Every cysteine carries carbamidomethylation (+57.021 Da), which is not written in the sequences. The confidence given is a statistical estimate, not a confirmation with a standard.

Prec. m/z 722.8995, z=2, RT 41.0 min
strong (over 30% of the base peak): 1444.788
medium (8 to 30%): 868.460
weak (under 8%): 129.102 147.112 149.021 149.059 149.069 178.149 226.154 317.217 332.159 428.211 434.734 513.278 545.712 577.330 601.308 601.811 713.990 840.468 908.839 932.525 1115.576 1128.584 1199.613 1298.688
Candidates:
1. RLQDQQVPYAVK, 90%
Modified residues: none
Calculated mass: 1443.7834 Da
Mass error: +0.7 ppm
Share of listed intensity explained: 86%
Cleavages seen: 5 of 11
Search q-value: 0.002
Protein match: Chitinase-3-like protein 2 (CHI3L2, Q15782)
Residues: 318-329
Precursor neutral mass: 1443.784 Da
Stretches of unproven order: R1-D4, Q5-V7, P8-Y9
Fragment annotation: {"y1-H2O": 129.102, "y1": 147.112, "y3": 317.217, "b7 2+": 434.734, "b4": 513.278, "y5": 577.330, "a7": 840.468, "b7": 868.460, "y8": 932.525, "b9": 1128.584, "b10": 1199.613, "b11": 1298.688, "precursor": 1444.788}

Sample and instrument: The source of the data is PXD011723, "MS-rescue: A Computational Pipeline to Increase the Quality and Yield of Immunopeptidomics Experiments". Organism of origin: Homo sapiens. The peptides under study were measured in the absence of a protease digestion step. The instrument in this experiment was Orbitrap Fusion Lumos.